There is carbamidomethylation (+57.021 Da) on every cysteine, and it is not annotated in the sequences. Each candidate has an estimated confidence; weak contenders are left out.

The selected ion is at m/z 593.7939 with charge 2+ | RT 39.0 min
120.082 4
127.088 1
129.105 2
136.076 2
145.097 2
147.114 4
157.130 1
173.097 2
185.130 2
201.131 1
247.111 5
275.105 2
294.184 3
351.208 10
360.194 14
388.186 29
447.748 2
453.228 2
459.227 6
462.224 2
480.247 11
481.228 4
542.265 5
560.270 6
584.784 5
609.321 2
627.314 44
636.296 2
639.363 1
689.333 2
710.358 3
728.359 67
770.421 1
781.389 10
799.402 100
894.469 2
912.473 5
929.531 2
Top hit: (-17.03)-QYIATFEGFK
Confidence in the match: near certain
Runners-up: none in contention
PTMs: cyclisation to pyroglutamate on the N-terminus
Bond coverage: 8 of 9
From protein: Serpin-ZX (E6C27_scaffold82G006250, A0A5A7VDL5)
Protein positions: 210-219
Neutral mass: 1185.573 Da
Stretches of unproven order: Q1-Y2
Fragment matches:
immonium F: 120.082
immonium Y: 136.076
y1: 147.114
int(IA): 185.130
a2: 247.111
b2: 275.105
y2: 294.184
y3: 351.208
a3: 360.194
b3: 388.186
y8-H2O 2+: 447.748
b4: 459.227
y4: 480.247
b5-H2O: 542.265
b5: 560.270
precursor-H2O 2+: 584.784
y5: 627.314
b6-H2O: 689.333
y6-H2O: 710.358
y6: 728.359
y7-H2O: 781.389
y7: 799.402
y8-H2O: 894.469
y8: 912.473

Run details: The sample derives from Cucumis melo var. momordica. Sample conditions: material: phloem sap extracellular vesicles. Protein digestion was performed with trypsin. The mass spectrometer was TripleTOF 5600.